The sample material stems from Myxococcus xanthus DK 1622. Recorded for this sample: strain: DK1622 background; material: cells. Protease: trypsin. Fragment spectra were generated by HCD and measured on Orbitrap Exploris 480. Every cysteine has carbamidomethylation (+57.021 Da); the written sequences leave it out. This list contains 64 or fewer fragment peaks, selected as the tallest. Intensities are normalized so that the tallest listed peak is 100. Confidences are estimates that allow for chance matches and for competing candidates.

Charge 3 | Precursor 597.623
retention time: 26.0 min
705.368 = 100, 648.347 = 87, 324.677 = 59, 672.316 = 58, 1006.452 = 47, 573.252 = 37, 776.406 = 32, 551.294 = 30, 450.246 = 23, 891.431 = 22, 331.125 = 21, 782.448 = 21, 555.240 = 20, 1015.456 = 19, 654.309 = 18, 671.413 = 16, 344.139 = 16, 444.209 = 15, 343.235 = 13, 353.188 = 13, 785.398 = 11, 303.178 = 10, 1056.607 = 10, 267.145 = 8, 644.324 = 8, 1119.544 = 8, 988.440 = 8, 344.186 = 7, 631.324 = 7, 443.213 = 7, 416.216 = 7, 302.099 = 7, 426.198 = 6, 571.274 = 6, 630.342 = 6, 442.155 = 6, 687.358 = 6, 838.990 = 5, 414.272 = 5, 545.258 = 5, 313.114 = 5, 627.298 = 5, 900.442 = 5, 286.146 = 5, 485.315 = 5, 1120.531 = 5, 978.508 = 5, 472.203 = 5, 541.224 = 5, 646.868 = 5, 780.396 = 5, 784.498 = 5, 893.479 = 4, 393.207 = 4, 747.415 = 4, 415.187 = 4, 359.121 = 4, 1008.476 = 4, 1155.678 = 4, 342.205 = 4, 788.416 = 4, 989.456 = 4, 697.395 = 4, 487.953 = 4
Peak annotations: 303.178 y2 +QR | 450.246 y3 +F | 551.294 y4 +T | 648.347 y5 +P | 324.677 y5^2 | 705.368 y6 +G | 353.188 y6^2 | 776.406 y7 +A | 891.431 y8 +D | 1006.452 y9 +D | 1119.544 y10 +I | 331.125 b4 | 444.209 b5 +L | 573.252 b6 +E | 672.316 b7 +V | 785.398 b8 +I | 1015.456 b10 +DD | 267.145 y4-H2O^2 | 630.342 y5-H2O | 631.324 y5-NH3 | 687.358 y6-H2O | 344.186 y6-H2O^2 | 988.440 y9-H2O | 313.114 b4-H2O | 426.198 b5-H2O | 555.240 b6-H2O | 654.309 b7-H2O | 416.216 a5 | 545.258 a6 | 644.324 a7 | 302.099 int DDA | 342.205 int LEV | 359.121 int DDAG | 443.213 int VIDD
Call: TGGDLEVIDDAGPTFQR
Certainty: 99%
Formula: C76H119N21O29
Share of listed intensity explained: 79%
Bond coverage: 12 of 16
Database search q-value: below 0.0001
Organism: Myxococcus xanthus
Order not fixed by the main ion series: T1-D4, Q16-R17